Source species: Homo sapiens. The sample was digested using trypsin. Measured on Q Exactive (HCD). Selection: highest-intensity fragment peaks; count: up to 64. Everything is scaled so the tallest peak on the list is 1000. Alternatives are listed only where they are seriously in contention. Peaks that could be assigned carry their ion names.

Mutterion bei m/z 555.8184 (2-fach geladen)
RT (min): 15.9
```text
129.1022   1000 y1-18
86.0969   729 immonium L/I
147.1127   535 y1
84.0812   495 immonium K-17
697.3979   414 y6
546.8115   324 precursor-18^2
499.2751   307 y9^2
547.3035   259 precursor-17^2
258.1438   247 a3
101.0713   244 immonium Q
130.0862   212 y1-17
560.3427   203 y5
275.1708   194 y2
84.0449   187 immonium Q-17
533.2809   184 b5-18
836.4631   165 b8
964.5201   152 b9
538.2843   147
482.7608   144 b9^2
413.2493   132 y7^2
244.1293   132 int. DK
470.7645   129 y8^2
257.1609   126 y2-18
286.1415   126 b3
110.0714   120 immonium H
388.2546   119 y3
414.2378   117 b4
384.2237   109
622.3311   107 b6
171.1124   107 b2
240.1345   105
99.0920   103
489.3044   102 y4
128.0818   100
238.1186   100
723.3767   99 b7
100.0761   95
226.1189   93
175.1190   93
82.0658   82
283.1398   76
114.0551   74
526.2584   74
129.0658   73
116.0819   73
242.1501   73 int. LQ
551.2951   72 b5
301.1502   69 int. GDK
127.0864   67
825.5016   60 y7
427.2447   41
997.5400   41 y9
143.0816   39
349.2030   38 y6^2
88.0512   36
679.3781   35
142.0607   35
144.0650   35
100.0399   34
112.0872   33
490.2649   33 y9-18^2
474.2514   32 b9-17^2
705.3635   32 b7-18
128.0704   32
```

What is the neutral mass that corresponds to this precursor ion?
1109.622 Da, where the mass equals 2 times (m/z − 1.00728).

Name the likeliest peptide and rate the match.
1) LGDKHATLQK (99%)

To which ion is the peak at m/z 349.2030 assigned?
The signal at m/z 349.2030 is annotated y6^2: the last 6 residues (HATLQK), charge 2+.

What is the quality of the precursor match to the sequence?
Referenced to the computed m/z of 555.8169, the error is +2.6 ppm.

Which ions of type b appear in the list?
b2, b3, b4, b5, b6, b7, b8 and b9.

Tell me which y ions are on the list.
y1, y2, y3, y4, y5, y6, y7, y8 and y9.